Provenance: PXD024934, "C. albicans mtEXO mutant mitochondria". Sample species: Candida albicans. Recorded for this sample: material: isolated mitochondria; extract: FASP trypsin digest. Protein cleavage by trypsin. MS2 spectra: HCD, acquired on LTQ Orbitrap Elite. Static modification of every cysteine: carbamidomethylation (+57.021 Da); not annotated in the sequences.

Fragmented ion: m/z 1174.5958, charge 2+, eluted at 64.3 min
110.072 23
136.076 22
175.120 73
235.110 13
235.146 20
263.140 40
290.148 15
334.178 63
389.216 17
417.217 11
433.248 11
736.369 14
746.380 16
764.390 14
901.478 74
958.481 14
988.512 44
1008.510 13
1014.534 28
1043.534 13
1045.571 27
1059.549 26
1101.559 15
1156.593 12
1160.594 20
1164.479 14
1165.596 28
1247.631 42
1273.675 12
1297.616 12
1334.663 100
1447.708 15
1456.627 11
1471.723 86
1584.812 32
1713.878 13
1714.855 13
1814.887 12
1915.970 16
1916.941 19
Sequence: VYAVTTELHSSTASPGSTAVVDR
Est. probability: 0.99
Elemental formula: C100H162N28O37; Theoretical neutral mass: 2347.1656 Da; Explained intensity: 87%; Bond coverage: 16 of 22; Protein match: Endoplasmic reticulum transmembrane protein (CAALFM_C202410WA, A0A1D8PGL1); Organism: Candida albicans; Stretches of unproven order: V1-Y2, P15-V20
Fragment matches: 110.072 [imm. H] | 136.076 [imm. Y] | 175.120 [y1] | 235.110 [internal YA] | 235.146 [a2] | 263.140 [b2] | 290.148 [y2] | 334.178 [b3] | 389.216 [y3] | 433.248 [b4] | 736.369 [y15(2+)] | 746.380 [b7-H2O] | 764.390 [b7] | 901.478 [y9] | 958.481 [y19(2+)] | 988.512 [y10] | 1014.534 [b9] | 1043.534 [y21(2+)] | 1059.549 [y11] | 1101.559 [b10] | 1160.594 [y12] | 1165.596 [prec-H2O(2+)] | 1247.631 [y13] | 1334.663 [y14] | 1447.708 [b14] | 1471.723 [y15] | 1584.812 [y16] | 1713.878 [y17] | 1814.887 [y18] | 1915.970 [y19]